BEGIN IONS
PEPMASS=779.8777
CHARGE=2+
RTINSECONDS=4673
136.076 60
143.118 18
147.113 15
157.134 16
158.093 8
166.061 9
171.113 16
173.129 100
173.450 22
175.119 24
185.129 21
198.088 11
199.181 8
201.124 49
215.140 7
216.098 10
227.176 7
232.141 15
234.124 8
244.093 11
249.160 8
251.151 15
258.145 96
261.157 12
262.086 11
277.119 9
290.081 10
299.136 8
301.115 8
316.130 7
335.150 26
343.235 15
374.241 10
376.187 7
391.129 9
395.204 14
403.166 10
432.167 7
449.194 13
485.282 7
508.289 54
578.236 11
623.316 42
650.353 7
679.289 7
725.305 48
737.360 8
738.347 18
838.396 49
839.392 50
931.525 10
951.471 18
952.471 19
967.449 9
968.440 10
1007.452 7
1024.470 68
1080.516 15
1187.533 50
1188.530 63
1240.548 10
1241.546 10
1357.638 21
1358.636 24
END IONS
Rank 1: SIGLYGETNDLYGR at M+1 (90%)
Chemical formula: C68H104N18O24 | Backbone bonds with an ion: 11 of 13 | Protein match: Autotransporter domain-containing protein (HMPREF0397_1414, D5RDX9) | Species: Fusobacterium nucleatum | Order not fixed by the main ion series: S1-I2, E7-T8
Interpreted peaks:
175.119: y1
232.141: y2
395.204: y3
508.289: y4
623.316: y5
737.360: y6
967.449: y8
1024.470: y9
1187.533: y10
1357.638: y12
201.124: b2
258.145: b3
158.093: y1-17
1007.452: y9-17
173.129: a2
143.118: int(IG-28)
171.113: int(IG)
198.088: int(TN-18)
216.098: int(TN)
136.076: immonium Y
1188.530: y10 isotope
1358.636: y12 isotope

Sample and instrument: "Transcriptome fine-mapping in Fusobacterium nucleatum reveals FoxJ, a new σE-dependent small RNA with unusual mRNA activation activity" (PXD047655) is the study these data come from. Sample organism: Fusobacterium nucleatum subsp. nucleatum ATCC 23726. Experimental condition: strain: ATCC 23726; material: cells; genome: NZ_CP028109.1. Digest: trypsin. The peptide ions were fragmented by HCD; the mass spectrometer was Orbitrap Fusion.